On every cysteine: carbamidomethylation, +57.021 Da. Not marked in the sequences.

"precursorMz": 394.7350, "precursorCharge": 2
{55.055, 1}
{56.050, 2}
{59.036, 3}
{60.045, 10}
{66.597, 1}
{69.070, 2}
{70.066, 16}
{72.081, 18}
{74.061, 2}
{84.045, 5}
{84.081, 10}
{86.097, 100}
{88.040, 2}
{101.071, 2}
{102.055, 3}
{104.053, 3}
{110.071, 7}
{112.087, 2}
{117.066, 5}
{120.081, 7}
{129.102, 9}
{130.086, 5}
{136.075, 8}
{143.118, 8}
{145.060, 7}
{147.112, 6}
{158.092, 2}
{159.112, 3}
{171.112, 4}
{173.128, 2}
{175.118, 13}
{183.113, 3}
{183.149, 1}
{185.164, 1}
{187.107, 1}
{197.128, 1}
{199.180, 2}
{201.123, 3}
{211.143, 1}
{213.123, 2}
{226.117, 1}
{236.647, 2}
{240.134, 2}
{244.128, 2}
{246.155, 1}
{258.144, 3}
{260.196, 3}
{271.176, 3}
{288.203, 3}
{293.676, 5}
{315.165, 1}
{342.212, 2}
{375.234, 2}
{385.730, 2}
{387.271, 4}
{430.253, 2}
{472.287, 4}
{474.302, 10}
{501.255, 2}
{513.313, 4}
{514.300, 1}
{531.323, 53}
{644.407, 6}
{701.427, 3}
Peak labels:
175.118: y1 +R
288.203: y2 +L
387.271: y3 +V
474.302: y4 +S
531.323: y5 +G
644.407: y6 +L
701.427: y7 +G
145.060: b2 +SG
258.144: b3 +L
315.165: b4 +G
158.092: y1-NH3
271.176: y2-NH3
513.313: y5-H2O
514.300: y5-NH3
342.212: y7-H2O++
240.134: b3-H2O
60.045: a1
117.066: a2
385.730: precursor-H2O++
143.118: int. GL-CO
159.112: int. SV-CO
171.112: int. GL
187.107: int. SV
226.117: int. GSV-H2O
244.128: int. GSV
72.081: Imm-V
86.097: Imm-L/I
112.087: Imm-R-NH3
Proposed sequence: SGLGSVLR - very high
Modifications: none
Mass error: +0.3 ppm
Intensity explained: 68%
Cleavages seen: 7 of 7
Taxon: Mus musculus
Neutral mass: 787.455 Da
Residues whose order the peaks leave open: none

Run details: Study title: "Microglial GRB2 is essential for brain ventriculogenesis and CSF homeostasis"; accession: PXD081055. The sample under study is from Mus musculus. The study asks how loss of the adaptor protein GRB2 in microglia affects brain development and cerebrospinal fluid homeostasis. Whole brains from control (Grb2 fl/fl) mice and hydrocephalic mice with microglia-specific Grb2 deletion (Cx3cr1-Cre Grb2 fl/fl) were compared by label-free proteomics. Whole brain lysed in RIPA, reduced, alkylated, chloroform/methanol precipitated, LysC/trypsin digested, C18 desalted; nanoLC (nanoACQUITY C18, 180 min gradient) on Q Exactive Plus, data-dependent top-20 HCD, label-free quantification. Enzyme: trypsin. Instrument: Q Exactive Plus, HCD.